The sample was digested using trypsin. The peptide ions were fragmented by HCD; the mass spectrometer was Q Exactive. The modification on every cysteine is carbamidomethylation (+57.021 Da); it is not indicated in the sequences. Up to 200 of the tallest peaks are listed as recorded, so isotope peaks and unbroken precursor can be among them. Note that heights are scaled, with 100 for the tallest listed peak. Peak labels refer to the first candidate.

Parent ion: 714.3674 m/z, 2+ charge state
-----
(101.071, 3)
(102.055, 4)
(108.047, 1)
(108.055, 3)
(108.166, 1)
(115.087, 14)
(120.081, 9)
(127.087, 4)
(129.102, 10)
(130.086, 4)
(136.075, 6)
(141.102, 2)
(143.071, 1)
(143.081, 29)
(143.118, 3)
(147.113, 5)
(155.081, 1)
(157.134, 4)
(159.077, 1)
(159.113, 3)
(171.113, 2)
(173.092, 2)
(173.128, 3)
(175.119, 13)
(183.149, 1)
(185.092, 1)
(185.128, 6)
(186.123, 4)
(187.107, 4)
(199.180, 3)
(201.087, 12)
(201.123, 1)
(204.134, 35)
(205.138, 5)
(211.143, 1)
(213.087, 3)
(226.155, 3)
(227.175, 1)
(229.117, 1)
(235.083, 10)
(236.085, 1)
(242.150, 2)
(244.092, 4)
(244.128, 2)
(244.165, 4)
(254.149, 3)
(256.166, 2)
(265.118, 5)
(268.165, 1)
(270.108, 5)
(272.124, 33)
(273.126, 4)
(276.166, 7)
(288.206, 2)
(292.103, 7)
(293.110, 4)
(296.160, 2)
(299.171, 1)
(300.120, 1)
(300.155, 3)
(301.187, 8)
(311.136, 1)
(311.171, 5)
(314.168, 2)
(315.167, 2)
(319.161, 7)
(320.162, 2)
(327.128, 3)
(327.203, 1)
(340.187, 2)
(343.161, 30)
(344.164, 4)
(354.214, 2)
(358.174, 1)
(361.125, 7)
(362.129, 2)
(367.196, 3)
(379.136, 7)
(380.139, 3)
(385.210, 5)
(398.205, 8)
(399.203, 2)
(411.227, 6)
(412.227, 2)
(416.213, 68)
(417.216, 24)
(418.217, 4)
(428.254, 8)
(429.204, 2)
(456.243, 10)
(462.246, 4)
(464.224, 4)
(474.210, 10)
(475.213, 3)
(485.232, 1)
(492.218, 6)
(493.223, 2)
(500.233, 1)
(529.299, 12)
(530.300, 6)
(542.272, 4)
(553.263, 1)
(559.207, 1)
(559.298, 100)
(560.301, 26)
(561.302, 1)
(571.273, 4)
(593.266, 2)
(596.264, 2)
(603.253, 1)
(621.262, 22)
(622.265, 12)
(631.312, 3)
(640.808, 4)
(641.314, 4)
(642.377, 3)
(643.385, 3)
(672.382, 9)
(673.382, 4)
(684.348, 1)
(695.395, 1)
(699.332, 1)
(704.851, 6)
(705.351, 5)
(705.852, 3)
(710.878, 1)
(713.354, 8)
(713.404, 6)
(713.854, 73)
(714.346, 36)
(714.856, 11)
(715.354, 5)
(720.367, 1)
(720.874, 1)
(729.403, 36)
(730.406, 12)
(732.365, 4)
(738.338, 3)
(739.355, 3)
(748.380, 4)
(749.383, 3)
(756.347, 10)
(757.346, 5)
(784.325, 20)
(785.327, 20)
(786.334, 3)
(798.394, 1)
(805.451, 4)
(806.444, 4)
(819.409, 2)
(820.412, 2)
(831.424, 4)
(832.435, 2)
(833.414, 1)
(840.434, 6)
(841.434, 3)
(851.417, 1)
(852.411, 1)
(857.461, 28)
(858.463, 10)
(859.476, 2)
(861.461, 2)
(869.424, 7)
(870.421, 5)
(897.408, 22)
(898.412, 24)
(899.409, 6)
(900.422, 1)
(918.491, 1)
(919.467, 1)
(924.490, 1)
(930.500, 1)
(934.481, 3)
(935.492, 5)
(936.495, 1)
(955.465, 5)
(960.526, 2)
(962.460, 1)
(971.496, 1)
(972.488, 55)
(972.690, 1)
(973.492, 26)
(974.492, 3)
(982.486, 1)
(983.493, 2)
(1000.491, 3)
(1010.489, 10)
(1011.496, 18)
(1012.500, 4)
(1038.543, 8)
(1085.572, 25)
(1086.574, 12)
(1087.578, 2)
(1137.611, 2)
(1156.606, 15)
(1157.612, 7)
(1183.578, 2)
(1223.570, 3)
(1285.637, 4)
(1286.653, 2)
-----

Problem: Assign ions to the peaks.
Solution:
imm(Q) 101.07
imm(E) 102.06
a2 115.09
b2 143.08
int(GL-28) 143.12
int(AL-28) 157.13
int(GL) 171.11
int(AE-28) 173.09
y1 175.12
int(LP-28) 183.15
int(AL) 185.13
int(AE) 201.09
int(LD-28) 201.12
int(LP) 211.14
int(LD) 229.12
int(DQ) 244.09
a3 244.13
int(GLP) 268.17
b3 272.12
b3 M+1 273.13
y2 276.17
int(EAL-18) 296.16
int(QGL) 299.17
int(ALD) 300.16
int(EAL) 314.17
a4 315.17
b4 343.16
b4 M+1 344.16
int(AEAL) 385.21
b5 456.24
y3 462.25
y4-17 542.27
b6-18 553.26
y4 559.30
y4 M+1 560.30
y4 M+2 561.30
b6 571.27
y5 672.38
y5 M+1 673.38
b7 699.33
y6 729.40
y6 M+1 730.41
b8-18 738.34
b8 756.35
b8 M+1 757.35
y7-17 840.43
y7-17 M+1 841.43
b9-18 851.42
b9-17 852.41
y7 857.46
y7 M+1 858.46
y8-17 955.47
y8 972.49
y8 M+1 973.49
y8 M+2 974.49
y9 1085.57
y9 M+1 1086.57
y9 M+2 1087.58
y10 1156.61
y10 M+1 1157.61

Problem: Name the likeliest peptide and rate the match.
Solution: AAEALDQGLPWTR 99%

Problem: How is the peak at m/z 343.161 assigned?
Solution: The ion observed at m/z 343.161 is b4. It represents the first 4 residues (AAEA), charge 1+.

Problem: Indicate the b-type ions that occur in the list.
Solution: b2, b3, b4, b5, b6, b7 and b8.

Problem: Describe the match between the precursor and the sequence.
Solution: By calculation the m/z is 714.3675, which means an error of -0.2 ppm.